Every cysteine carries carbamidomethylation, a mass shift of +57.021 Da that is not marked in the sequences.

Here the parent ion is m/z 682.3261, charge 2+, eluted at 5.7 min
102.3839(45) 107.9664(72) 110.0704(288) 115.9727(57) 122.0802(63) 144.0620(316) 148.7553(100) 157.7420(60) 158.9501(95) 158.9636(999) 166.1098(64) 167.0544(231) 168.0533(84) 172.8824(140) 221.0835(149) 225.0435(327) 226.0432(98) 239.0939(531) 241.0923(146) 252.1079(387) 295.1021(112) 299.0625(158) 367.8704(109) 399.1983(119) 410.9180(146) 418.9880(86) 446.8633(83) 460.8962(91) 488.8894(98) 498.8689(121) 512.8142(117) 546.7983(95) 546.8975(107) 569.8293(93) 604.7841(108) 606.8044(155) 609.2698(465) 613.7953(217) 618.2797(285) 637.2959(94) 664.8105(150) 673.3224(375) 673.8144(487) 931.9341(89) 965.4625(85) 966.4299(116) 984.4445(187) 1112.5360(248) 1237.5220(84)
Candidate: HNKQEGRDHDK
Reliability: firm
Other possibilities: none
Modifications: none
Molecular formula: C54H86N22O20
Theoretical neutral mass: 1362.6389 Da
Mass error: -0.9 ppm
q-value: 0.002
Protein's organism: Homo sapiens
Specificity: one end was not made by the enzyme
Order not fixed by the main ion series: Q4-E5, G6-D8, H9-D10
Assignments: {"673.8144": "parent-NH3²⁺", "609.2698": "b10²⁺", "252.1079": "b2", "673.3224": "parent-H2O²⁺", "110.0704": "immonium H", "1112.5360": "y9", "613.7953": "y10²⁺", "984.4445": "y8", "399.1983": "y3", "966.4299": "y8-H2O", "604.7841": "y10-H2O²⁺", "637.2959": "b5", "965.4625": "b8"}

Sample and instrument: Derived from Homo sapiens. The study assesses protamine isoforms and post-translational modifications in human sperm to find how they differ in infertile men with reduced sperm motility or low sperm count. Sperm from fertile normozoospermic men, infertile asthenozoospermic men and infertile oligoasthenoteratozoospermic men were analysed by top-down and bottom-up LC-MS. These bottom-up runs digest gel-isolated protamine bands with trypsin, chymotrypsin or elastase. The enzyme used for digestion was chymotrypsin. What were the spectra measured on? Orbitrap Fusion Lumos.